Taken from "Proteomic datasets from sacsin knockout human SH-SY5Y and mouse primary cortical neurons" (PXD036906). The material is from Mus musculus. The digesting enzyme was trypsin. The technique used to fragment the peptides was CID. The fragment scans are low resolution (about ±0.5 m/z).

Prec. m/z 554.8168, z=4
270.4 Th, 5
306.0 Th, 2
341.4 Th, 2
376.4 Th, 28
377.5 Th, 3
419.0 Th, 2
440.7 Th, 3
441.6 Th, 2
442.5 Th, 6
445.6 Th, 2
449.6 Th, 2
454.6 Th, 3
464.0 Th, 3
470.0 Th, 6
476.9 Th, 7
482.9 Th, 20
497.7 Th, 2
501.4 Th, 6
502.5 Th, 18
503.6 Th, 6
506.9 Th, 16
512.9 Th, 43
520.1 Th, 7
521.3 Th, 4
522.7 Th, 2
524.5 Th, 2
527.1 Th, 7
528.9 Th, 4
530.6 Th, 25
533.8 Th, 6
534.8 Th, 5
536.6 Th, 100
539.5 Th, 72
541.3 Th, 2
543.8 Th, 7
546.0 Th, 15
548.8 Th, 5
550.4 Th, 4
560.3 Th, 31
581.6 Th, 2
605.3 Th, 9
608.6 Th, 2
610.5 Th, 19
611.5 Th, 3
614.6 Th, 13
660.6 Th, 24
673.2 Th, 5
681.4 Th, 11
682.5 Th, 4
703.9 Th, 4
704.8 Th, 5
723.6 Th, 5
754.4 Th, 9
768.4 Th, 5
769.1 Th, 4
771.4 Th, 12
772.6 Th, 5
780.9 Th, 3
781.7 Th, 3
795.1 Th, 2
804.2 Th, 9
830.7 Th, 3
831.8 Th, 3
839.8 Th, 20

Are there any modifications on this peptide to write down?
Yes, namely a TMT 6/10/11-plex tag on the N-terminus and a TMT 6/10/11-plex tag on K16.

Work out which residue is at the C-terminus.
K, lysine.

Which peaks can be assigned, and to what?
536.6 is b13 3+, 539.5 is y2, 512.9 is b12 3+, 560.3 is b14 3+, 376.4 is y1, 660.6 is b10 2+, 482.9 is y11 3+, 839.8 is b14 2+, 610.5 is y3, 614.6 is b15 3+, 771.4 is b5, 681.4 is y4, 804.2 is b13 2+, 442.5 is b2, 772.6 is b5 isotope, 723.6 is y11 2+, 682.5 is y4 isotope, 377.5 is y1 isotope, 611.5 is y3 isotope

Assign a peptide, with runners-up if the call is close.
* [TMT6plex]-IVITDTGRPHSEAAYK[TMT6plex] (firm)